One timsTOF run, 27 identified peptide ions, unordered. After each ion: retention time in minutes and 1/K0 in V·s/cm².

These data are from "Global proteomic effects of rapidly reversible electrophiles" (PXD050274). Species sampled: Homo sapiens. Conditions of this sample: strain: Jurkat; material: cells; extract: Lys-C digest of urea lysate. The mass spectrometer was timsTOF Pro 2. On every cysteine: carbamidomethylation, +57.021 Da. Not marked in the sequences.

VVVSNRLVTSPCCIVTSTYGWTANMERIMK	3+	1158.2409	44.2	1.263
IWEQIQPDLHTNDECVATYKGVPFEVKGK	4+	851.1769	34.6	0.990
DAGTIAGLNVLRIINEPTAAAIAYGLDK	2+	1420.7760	52.7	1.262
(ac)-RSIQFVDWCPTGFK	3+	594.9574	42.5	0.809
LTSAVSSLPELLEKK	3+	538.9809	36.6	0.784
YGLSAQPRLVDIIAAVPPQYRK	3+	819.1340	39.5	1.040
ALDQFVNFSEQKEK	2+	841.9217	31.6	1.096
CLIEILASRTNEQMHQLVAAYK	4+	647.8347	44.5	0.865
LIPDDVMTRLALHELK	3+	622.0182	39.5	0.871
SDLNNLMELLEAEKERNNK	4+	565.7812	39.1	0.763
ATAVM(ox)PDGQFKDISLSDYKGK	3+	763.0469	29.3	0.969
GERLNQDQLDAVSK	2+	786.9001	22.1	0.986
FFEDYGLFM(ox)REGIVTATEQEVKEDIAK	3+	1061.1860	43.6	1.215
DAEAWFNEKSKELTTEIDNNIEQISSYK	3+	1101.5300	48.9	1.064
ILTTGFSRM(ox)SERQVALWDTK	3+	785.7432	31.7	0.968
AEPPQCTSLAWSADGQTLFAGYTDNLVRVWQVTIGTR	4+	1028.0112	56.0	1.125
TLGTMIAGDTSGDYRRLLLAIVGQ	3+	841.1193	51.1	0.942
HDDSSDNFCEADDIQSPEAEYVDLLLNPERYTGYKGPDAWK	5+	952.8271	46.6	1.024
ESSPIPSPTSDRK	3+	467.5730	20.2	0.779
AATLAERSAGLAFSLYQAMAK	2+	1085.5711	47.1	1.261
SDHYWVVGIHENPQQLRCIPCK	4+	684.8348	30.8	0.916
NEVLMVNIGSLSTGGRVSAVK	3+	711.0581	37.1	0.969
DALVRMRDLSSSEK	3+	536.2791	25.2	0.781
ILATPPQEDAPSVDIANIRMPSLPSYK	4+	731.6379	42.1	0.933
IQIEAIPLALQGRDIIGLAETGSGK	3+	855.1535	46.0	0.978
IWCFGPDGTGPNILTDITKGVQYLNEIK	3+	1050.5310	56.0	1.003
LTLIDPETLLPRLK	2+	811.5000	45.8	1.108